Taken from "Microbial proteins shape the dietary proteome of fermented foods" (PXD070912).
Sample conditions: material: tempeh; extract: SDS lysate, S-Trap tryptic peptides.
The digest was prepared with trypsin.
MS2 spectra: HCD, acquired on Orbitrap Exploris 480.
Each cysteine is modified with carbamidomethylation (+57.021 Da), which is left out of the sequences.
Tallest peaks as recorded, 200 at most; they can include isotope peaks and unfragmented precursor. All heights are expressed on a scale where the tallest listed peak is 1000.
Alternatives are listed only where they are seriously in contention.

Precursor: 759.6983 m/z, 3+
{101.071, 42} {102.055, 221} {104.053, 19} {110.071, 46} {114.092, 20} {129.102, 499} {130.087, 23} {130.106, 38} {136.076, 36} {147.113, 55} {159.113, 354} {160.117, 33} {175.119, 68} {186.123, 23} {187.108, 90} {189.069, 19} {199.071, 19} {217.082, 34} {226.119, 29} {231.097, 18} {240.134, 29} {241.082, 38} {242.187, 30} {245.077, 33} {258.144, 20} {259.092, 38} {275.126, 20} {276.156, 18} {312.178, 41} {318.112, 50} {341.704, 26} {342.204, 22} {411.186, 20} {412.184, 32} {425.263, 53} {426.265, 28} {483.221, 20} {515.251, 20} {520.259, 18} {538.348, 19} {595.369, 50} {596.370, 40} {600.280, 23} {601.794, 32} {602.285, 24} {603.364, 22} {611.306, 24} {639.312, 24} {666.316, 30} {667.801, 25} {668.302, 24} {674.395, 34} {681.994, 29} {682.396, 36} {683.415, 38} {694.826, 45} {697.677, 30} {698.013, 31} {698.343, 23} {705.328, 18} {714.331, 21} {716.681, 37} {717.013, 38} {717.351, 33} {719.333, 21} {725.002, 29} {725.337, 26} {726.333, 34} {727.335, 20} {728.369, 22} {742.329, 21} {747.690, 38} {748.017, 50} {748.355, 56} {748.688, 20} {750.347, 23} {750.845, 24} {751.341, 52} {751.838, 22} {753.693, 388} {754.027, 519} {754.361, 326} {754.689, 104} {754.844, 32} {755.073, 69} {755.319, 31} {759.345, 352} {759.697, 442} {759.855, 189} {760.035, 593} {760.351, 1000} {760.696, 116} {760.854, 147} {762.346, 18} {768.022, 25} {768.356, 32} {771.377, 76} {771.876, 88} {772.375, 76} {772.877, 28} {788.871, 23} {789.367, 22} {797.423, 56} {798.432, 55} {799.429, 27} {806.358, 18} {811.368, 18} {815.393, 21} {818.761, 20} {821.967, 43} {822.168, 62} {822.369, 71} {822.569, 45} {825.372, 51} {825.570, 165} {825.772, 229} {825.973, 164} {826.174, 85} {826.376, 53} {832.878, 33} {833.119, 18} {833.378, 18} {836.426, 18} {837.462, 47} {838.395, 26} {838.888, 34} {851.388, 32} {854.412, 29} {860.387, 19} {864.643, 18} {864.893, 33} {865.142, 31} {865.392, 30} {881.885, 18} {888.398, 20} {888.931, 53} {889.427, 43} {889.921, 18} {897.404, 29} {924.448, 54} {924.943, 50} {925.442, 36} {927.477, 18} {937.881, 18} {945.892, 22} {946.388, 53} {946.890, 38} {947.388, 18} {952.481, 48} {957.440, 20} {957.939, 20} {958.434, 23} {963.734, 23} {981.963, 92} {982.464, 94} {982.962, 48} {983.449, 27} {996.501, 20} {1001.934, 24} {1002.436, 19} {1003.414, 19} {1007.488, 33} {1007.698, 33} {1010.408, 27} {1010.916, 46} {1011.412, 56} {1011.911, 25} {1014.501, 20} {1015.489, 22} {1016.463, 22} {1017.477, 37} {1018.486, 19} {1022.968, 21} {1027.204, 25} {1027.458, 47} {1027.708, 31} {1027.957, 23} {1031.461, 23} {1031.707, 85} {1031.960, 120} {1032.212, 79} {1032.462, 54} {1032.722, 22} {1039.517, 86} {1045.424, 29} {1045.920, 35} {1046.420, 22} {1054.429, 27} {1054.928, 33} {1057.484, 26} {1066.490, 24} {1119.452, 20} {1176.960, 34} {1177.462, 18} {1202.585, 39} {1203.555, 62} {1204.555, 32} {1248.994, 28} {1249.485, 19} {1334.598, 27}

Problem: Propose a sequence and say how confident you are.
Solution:
#1 EGKDATVNKMGEYKDYTAEK: 99%

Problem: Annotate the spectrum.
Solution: [(102.055, "a1"), (104.053, "immonium M"), (129.102, "y1-18"), (130.087, "y1-17"), (130.106, "y1-18 iso1"), (136.076, "immonium Y"), (147.113, "y1"), (258.144, "y2-18"), (276.156, "y2"), (318.112, "internal-MGE"), (412.184, "b4-18"), (483.221, "b5-18"), (602.285, "b6"), (611.306, "y5"), (667.801, "y11^2"), (668.302, "y11^2 iso1"), (697.677, "y18^3"), (698.013, "y18^3 iso1"), (698.343, "y18^3 iso2"), (716.681, "y19^3"), (717.013, "y19^3 iso1"), (717.351, "y19^3 iso2"), (726.333, "y6"), (727.335, "y6 iso1"), (753.693, "p-18^3"), (754.027, "p-18^3 iso1"), (754.361, "p-18^3 iso2"), (754.689, "p-18^3 iso3"), (759.697, "p^3"), (760.035, "p^3 iso1"), (788.871, "y13^2"), (789.367, "y13^2 iso1"), (815.393, "b8"), (825.372, "b15-17^2"), (888.931, "y15^2"), (889.427, "y15^2 iso1"), (889.921, "y15^2 iso2"), (924.448, "y16^2"), (924.943, "y16^2 iso1"), (925.442, "y16^2 iso2"), (957.440, "b17-17^2"), (957.939, "b17-17^2 iso1"), (958.434, "b17-17^2 iso2"), (981.963, "y17^2"), (982.464, "y17^2 iso1"), (982.962, "y17^2 iso2"), (1203.555, "y10"), (1204.555, "y10 iso1"), (1334.598, "y11")]